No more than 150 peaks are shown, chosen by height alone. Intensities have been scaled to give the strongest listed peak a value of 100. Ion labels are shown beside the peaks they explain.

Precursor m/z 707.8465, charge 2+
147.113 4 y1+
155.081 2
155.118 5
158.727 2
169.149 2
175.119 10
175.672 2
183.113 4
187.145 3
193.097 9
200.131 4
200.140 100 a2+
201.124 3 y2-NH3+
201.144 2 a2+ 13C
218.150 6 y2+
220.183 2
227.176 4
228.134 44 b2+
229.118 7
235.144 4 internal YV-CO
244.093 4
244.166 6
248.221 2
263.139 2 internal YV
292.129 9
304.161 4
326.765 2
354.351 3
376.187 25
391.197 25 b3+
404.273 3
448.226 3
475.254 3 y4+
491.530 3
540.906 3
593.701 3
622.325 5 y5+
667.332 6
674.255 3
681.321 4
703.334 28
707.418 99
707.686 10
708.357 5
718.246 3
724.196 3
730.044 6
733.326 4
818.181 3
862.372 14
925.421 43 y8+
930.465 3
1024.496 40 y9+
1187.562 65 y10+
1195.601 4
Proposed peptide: NIYVSESFQEAK
Assignment confidence: 99%
Mods: none
Calculated mass: 1413.6776 Da
Error: +0.6 ppm
Cleavages seen: 7 of 11
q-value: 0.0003
From protein: Transcription factor A, mitochondrial (Tfam, P40630)
Precursor neutral mass: 1413.678 Da
Specificity: one end was not made by the enzyme
Order taken from the database: N1-I2, S5-S7, Q9-E10

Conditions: The sample was prepared from Mus musculus. Sample details: material: RNA pull-down eluate from differentiated neuronal cell lysate; extract: desthiobiotinylated RNA affinity purification. The enzyme used for digestion was trypsin. Which instrument? Q Exactive HF. Note that fragments of known charge are reported as if singly charged.